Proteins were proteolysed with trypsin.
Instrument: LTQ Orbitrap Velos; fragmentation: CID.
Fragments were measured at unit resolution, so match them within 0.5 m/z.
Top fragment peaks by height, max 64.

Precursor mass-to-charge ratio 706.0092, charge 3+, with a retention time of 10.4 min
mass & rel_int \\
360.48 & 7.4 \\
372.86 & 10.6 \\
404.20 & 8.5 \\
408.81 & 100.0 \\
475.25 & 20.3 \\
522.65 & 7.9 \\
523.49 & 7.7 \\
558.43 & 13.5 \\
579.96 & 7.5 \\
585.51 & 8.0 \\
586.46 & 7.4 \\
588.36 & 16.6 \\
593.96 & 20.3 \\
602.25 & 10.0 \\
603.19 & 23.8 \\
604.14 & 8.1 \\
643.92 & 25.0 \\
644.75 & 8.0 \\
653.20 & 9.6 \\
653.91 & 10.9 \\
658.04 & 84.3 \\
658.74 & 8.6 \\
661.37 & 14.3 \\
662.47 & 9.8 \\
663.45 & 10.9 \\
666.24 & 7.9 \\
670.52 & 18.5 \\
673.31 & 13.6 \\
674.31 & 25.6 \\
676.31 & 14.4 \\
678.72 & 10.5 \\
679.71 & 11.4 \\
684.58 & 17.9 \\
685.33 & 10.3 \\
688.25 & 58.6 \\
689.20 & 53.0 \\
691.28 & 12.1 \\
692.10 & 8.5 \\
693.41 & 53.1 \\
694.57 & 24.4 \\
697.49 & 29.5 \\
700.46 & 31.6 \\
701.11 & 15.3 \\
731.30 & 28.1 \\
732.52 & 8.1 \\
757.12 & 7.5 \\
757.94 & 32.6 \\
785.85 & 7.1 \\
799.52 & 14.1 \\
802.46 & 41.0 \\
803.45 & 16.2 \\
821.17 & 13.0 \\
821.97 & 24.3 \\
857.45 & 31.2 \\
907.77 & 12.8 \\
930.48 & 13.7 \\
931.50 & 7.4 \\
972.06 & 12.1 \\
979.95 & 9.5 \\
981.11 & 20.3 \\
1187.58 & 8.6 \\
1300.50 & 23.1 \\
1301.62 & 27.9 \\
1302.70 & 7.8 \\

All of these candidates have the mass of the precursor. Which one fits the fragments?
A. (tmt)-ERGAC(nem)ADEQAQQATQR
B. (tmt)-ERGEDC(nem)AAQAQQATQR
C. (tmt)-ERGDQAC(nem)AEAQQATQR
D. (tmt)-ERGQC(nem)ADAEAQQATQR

Answer B: (tmt)-ERGEDC(nem)AAQAQQATQR. How many b and y ions match? 12 for A, 17 for B, 12 for C and 12 for D.

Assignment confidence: 99%
Annotation: {"404.20": "y(3)", "408.81": "b(5)(2+)", "475.25": "y(4)", "522.65": "b(6)(2+)", "558.43": "b(7)(2+)", "593.96": "b(8)(2+)", "603.19": "y(5)", "604.14": "y(5) isotope", "658.04": "b(9)(2+)", "673.31": "a(4)", "693.41": "b(10)(2+)", "731.30": "y(6)", "757.12": "b(11)(2+)", "802.46": "y(7)", "803.45": "y(7) isotope", "821.17": "b(12)(2+)", "907.77": "b(14)(2+)", "930.48": "y(8)", "931.50": "y(8) isotope", "1300.50": "y(11)"}